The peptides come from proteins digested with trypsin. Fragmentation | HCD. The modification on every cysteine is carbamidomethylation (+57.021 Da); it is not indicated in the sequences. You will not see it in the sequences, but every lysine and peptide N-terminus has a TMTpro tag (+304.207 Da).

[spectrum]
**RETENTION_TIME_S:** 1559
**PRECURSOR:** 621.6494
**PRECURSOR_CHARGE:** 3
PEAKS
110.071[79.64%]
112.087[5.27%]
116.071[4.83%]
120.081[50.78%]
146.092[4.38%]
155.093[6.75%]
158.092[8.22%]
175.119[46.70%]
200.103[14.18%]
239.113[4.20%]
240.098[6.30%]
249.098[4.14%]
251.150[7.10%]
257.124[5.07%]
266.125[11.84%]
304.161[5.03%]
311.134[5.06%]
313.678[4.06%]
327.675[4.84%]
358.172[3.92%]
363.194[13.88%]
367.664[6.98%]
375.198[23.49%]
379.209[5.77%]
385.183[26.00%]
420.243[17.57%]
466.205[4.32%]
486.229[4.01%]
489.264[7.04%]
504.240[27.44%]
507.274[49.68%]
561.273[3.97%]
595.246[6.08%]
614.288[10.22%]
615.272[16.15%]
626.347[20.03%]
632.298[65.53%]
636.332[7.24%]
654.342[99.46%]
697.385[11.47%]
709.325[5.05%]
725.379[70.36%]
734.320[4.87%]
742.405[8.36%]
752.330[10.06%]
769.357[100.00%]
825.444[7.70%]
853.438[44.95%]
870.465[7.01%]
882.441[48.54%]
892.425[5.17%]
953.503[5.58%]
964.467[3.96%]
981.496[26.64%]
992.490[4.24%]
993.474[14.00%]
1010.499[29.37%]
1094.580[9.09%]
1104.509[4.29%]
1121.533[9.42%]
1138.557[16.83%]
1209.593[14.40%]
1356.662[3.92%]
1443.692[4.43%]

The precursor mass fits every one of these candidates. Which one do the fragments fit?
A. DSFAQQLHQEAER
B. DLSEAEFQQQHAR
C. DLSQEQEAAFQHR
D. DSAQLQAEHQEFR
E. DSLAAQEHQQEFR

A
In terms of matched b and y ions, the counts are 20 for A, 3 for B, 3 for C, 5 for D and 5 for E.

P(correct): 99%
Annotated peaks:
110.071 → Imm-H
112.087 → Imm-R-NH3
120.081 → Imm-F
158.092 → y1-NH3
175.119 → y1
200.103 → internal-AQ
251.150 → internal-LH
257.124 → internal-QQ
266.125 → internal-HQ
304.161 → y2
358.172 → y3-NH3
375.198 → y3
379.209 → internal-QLH
385.183 → y6^2
420.243 → b1
466.205 → internal-HQEA
486.229 → y4-H2O
489.264 → b2-H2O
504.240 → y4
507.274 → b2
561.273 → y9-NH3^2
614.288 → y5-H2O
615.272 → y5-NH3
626.347 → a3
632.298 → y5
636.332 → b3-H2O
654.342 → b3
697.385 → a4
725.379 → b4
752.330 → y6-NH3
769.357 → y6
825.444 → a5
853.438 → b5
882.441 → y7
953.503 → a6
964.467 → b6-NH3
981.496 → b6
992.490 → y8-H2O
993.474 → y8-NH3
1010.499 → y8
1094.580 → b7
1121.533 → y9-NH3
1138.557 → y9
1209.593 → y10
1356.662 → y11
1443.692 → y12